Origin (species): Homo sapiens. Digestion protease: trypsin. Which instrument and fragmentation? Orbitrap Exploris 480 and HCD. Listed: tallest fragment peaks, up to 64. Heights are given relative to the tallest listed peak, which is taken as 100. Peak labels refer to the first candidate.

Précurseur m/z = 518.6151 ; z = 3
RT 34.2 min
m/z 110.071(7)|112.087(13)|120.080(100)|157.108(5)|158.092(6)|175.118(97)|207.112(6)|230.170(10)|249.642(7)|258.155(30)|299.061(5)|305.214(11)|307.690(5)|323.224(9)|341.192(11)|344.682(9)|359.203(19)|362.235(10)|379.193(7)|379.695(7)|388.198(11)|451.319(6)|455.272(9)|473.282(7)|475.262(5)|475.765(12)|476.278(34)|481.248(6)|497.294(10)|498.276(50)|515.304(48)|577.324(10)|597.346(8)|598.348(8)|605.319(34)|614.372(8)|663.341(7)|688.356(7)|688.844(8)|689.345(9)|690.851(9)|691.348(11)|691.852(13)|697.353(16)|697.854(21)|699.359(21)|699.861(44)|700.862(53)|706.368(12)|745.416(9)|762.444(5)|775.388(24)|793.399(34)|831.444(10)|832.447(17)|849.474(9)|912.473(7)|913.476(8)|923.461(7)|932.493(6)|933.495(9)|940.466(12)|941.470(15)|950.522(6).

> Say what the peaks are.
112.087,Imm-R-NH3
120.080,Imm-F
157.108,y(1)-H2O
158.092,y(1)-NH3
175.118,y(1)
249.642,y(4)-NH3++
258.155,y(4)++
305.214,intact tag
307.690,y(5)++
341.192,int. PSR
362.235,b(1)
475.262,y(8)++
476.278,b(2)
497.294,y(4)-H2O
498.276,y(4)-NH3
515.304,y(4)
577.324,a(3)
597.346,y(5)-NH3
605.319,b(3)
614.372,y(5)
688.356,b(4)-H2O
689.345,b(4)-NH3
706.368,b(4)
775.388,b(5)-H2O
793.399,b(5)
831.444,y(7)-NH3
912.473,a(6)
932.493,y(8)-NH3
940.466,b(6)

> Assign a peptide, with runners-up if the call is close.
(+304.21)-GNETSFVPSRR
Confidence: 0.99